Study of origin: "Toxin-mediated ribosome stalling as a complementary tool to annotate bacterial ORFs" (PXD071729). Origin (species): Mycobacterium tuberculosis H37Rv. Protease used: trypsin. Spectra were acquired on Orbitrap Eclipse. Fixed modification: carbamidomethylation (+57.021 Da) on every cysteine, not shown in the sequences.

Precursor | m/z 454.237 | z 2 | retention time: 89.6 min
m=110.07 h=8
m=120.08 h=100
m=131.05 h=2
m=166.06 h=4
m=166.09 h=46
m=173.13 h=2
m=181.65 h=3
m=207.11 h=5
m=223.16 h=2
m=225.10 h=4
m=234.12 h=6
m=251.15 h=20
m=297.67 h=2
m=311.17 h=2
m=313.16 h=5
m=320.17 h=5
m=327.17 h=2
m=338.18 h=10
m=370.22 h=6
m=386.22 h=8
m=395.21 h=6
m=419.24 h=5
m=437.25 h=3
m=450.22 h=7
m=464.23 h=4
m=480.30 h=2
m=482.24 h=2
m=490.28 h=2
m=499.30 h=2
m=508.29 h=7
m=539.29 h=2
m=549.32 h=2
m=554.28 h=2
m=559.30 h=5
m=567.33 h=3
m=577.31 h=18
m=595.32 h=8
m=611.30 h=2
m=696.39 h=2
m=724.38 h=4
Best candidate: IHSVASFF (prob. 0.99)
Modifications: none | Chemical formula: C44H62N10O11 | Calculated mass: 906.4600 Da | Matched intensity: 78% | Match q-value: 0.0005 | Protein: Transaldolase (tal, P9WG33) | Organism: Mycobacterium tuberculosis | Precursor neutral mass: 906.459 Da | Cleavage: one end was not made by the enzyme | Order not shown by the fragments: I1-H2
Fragment ions: 166.09 y1+ +F, 313.16 y2+ +F, 251.15 b2+ +IH, 338.18 b3+ +S, 437.25 b4+ +V, 508.29 b5+ +A, 595.32 b6+ +S, 320.17 b3-H2O+, 419.24 b4-H2O+, 490.28 b5-H2O+, 577.31 b6-H2O+, 724.38 b7-H2O+, 223.16 a2+, 480.30 a5+, 567.33 a6+, 225.10 internal HS, 395.21 internal HSVA, 110.07 imm(H), 120.08 imm(F)